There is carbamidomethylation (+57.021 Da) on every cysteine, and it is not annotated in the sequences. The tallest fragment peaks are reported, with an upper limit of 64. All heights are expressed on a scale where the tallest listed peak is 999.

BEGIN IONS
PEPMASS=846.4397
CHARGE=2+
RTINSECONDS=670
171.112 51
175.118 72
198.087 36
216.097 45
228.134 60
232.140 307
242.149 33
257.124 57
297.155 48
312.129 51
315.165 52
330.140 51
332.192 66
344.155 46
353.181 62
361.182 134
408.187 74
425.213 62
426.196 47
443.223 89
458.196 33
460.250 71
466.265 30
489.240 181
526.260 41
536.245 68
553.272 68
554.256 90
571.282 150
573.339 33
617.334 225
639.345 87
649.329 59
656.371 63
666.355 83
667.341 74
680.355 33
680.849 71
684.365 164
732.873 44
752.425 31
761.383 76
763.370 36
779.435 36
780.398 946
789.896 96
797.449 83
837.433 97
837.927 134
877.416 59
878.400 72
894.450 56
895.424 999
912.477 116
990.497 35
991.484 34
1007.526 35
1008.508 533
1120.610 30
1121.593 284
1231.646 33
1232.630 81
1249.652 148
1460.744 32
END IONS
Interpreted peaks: 171.112 = b2+ | 175.118 = y1+ | 198.087 = SQ-H2O internal | 216.097 = SQ internal | 228.134 = b3+ | 232.140 = y2+ | 242.149 = QL internal | 257.124 = QQ internal | 297.155 = b4-H2O+ | 315.165 = b4+ | 330.140 = GGSQ internal | 344.155 = y3-NH3+ | 361.182 = y3+ | 425.213 = b5-H2O+ | 426.196 = b5-NH3+ | 443.223 = b5+ | 489.240 = y4+ | 553.272 = b6-H2O+ | 554.256 = b6-NH3+ | 571.282 = b6+ | 617.334 = y5+ | 656.371 = a7+ | 666.355 = b12++ | 667.341 = b7-NH3+ | 680.355 = y11-H2O++ | 680.849 = y11-NH3++ | 684.365 = b7+ | 732.873 = y12++ | 761.383 = y13++ | 763.370 = y6-NH3+ | 779.435 = b8-H2O+ | 780.398 = y6+ | 789.896 = y14++ | 797.449 = b8+ | 837.433 = p-H2O++ | 837.927 = p-NH3++ | 877.416 = y7-H2O+ | 878.400 = y7-NH3+ | 895.424 = y7+ | 912.477 = b9+ | 990.497 = y8-H2O+ | 991.484 = y8-NH3+ | 1008.508 = y8+ | 1121.593 = y9+ | 1231.646 = y10-H2O+ | 1232.630 = y10-NH3+ | 1249.652 = y10+ | 1460.744 = b13+
Candidate: LGGSQQLLN(+0.98)YKQEGR [almost certain]
Molecular formula: C72H118N22O25; Precursor error: +0.6 ppm; Explained intensity: 88%; Bond coverage: 14 of 14; Protein: Semenogelin-2 (SEMG2, Q02383); Protein's organism: Homo sapiens; Stretches of unproven order: none

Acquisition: Sample: Homo sapiens. Sample conditions: material: seminal plasma. MS2 fragmentation method: HCD.